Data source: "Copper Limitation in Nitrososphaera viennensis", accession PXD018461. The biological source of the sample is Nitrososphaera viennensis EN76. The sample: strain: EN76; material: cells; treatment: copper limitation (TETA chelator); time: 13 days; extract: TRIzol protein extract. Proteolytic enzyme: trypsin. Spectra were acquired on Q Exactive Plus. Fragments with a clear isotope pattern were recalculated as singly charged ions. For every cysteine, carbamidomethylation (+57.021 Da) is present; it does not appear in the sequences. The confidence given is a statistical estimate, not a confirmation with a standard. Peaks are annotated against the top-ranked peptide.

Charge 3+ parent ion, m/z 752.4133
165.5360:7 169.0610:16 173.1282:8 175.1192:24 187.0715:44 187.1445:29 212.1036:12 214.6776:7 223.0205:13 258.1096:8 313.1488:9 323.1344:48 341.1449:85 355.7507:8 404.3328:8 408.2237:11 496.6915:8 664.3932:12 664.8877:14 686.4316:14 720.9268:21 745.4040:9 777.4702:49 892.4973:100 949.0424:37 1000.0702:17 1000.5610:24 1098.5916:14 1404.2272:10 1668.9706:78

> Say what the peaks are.
b2-18	169.0610
y1	175.1192
b2	187.0715
b3	258.1096
b4-18	341.1449
y11^2	664.3932
y5	686.4316
y12^2	720.9268
y13^2	777.4702
y15^2	892.4973
y16^2	949.0424
y14	1668.9706

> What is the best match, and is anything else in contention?
EGATLDDILGLKVEDLLERR, probability 99%

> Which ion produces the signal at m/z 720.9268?
m/z 720.9268 is due to y12^2, that is, the last 12 residues (LGLKVEDLLERR), charge 2+.